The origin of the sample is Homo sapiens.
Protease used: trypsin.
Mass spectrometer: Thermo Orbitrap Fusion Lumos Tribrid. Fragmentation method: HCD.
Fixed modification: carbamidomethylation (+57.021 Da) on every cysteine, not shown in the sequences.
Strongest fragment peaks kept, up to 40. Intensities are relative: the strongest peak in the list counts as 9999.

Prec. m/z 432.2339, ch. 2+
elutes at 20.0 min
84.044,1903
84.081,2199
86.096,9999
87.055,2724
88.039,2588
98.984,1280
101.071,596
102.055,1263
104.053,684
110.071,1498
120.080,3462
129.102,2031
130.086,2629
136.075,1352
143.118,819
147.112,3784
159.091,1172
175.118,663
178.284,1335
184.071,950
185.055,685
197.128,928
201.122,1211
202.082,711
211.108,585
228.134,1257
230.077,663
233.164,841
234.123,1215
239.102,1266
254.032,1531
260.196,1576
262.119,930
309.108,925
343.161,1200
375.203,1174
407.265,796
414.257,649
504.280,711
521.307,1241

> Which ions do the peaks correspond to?
K-NH3 immonium	84.081
L/I immonium	86.096
a1	87.055
D immonium	88.039
F immonium	120.080
y1-H2O	129.102
y1-NH3	130.086
y1	147.112
a2	202.082
internal LN	228.134
b2	230.077
internal NF-CO	234.123
y2	260.196
internal NF	262.119
b3	343.161
internal LNF	375.203
y3	407.265
y4-NH3	504.280
y4	521.307

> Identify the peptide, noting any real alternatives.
{"NDLNFIK": "98%"}

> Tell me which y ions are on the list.
y1, y2, y3 and y4.

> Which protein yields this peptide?
Elongation factor 2 (EEF2, P13639), residues 84 to 90.

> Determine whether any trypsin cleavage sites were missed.
No site was missed.